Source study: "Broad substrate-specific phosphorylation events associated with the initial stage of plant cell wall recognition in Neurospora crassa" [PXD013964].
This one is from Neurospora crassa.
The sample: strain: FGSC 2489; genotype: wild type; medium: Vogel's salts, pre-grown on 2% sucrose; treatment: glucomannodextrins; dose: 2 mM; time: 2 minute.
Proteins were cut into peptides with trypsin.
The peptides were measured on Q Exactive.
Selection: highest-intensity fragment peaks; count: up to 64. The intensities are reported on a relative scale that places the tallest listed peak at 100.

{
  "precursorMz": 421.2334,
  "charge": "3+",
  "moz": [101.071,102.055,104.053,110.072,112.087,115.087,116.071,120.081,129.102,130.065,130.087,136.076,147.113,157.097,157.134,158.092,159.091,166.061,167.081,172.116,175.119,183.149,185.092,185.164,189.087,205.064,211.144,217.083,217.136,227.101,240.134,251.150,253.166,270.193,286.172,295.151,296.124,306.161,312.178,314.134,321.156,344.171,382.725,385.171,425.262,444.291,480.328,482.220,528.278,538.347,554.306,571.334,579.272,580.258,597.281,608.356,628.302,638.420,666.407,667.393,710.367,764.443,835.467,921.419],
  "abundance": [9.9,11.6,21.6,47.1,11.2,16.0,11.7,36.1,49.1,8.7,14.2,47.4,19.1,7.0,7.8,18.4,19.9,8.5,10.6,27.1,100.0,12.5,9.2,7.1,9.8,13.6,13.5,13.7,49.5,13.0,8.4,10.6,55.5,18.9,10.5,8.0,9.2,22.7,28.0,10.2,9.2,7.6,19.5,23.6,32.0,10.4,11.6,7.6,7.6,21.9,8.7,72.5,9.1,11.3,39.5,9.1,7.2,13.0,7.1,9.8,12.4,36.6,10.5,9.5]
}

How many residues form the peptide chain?
11 amino acid residues.

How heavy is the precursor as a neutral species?
The value is 1260.678 Da, the product of (m/z − 1.00728) and 3.

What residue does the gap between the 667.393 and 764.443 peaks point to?
Gap of 97.050 observed, consistent with residue mass 97.053 for proline (P).

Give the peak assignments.
175.119 [y1] | 110.072 [immonium H] | 764.443 [y6] | 425.262 [y3] | 312.178 [y2] | 385.171 [int PSEA] | 538.347 [y4] | 382.725 [y6^2+] | 158.092 [y1-NH3] | 211.144 [b2] | 183.149 [a2] | 102.055 [immonium E] | 112.087 [immonium R-NH3] | 314.134 [int PSE] | 667.393 [y5] | 296.124 [int PSE-H2O] | 295.151 [y2-NH3]

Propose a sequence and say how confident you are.
  IPSEAPEIIHR 0.99

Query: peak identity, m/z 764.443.
The m/z 764.443 peak is y6, meaning the last 6 residues (PEIIHR), charge 1+.